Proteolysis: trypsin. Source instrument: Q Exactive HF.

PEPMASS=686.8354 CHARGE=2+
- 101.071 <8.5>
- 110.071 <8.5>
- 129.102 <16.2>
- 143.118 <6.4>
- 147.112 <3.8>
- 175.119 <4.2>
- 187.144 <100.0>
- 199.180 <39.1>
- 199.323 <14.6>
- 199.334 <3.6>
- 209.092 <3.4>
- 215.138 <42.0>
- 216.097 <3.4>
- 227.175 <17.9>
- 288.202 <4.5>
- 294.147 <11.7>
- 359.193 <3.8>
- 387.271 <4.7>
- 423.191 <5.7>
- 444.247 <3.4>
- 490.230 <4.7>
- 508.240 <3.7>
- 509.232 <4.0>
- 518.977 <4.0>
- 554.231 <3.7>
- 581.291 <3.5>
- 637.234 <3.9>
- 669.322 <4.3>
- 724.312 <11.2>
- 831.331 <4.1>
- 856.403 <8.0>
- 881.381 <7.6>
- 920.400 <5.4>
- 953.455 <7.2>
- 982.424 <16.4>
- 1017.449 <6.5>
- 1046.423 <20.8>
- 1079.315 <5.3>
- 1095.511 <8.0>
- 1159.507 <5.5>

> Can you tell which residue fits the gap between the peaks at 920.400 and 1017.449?
The separation is 97.049, consistent with proline (P) at residue mass 97.053.

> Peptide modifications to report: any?
Yes. Modification(s): oxidation on M11.

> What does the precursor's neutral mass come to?
The neutral mass is 1371.656 Da, from (m/z − 1.00728) × 2.

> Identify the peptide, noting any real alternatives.
LIEPPEDAVDM[Oxidation]K - 99%

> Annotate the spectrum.
y1-H2O 129.102, y1 147.112, a2 199.180, b2 227.175, y2 294.147, y4-CH4SO 444.247, y4-H2O 490.230, y4 508.240, y9(2+) 509.232, y8-CH4SO 856.403, y8 920.400, y9-CH4SO 953.455, y9 1017.449
Further peaks fit a co-eluting peptide: TIITNNYMM[Oxidation]EK/2 at m/z 687.33, with b2 215.138, y3 423.191, y4 554.231, y6 831.331, y8 1046.423, y9 1159.507